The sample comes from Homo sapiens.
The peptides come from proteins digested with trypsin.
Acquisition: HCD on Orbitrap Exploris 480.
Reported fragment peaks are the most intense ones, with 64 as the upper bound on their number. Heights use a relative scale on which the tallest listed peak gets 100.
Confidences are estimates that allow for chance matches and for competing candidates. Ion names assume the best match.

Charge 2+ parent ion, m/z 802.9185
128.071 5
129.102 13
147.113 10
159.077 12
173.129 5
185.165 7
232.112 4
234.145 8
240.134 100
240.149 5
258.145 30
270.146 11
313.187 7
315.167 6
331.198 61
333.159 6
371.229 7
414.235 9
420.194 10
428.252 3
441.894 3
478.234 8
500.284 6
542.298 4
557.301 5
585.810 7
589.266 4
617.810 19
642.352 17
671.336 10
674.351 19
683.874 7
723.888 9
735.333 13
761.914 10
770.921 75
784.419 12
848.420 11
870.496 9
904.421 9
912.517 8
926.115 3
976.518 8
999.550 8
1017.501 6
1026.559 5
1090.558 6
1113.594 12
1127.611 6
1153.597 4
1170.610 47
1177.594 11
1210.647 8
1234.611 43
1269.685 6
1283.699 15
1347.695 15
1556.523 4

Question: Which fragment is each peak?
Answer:
147.113,y1 +K
234.145,y2 +S
331.198,y3 +P
478.234,y4 +M(ox)
735.333,y6 +EQ
848.420,y7 +L
976.518,y8 +K
1090.558,y9 +N
1177.594,y10 +S
1234.611,y11 +G
617.810,y11(2+)
1347.695,y12 +I
674.351,y12(2+)
723.888,y13(2+) +V
159.077,b2 +GT
258.145,b3 +V
371.229,b4 +I
428.252,b5 +G
999.550,b10
500.284,b10(2+)
1127.611,b11 +Q
129.102,y1-18
313.187,y3-18
414.235,y4-64
542.298,y5-64
589.266,y5-17
671.336,y6-64
784.419,y7-64
912.517,y8-64
1026.559,y9-64
1113.594,y10-64
1170.610,y11-64
585.810,y11-64(2+)
1283.699,y12-64
642.352,y12-64(2+)
240.134,b3-18
1210.647,b12-64
770.921,parent-64(2+)

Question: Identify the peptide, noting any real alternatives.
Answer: GTVIGSNKLEQM(ox)PSK - 99%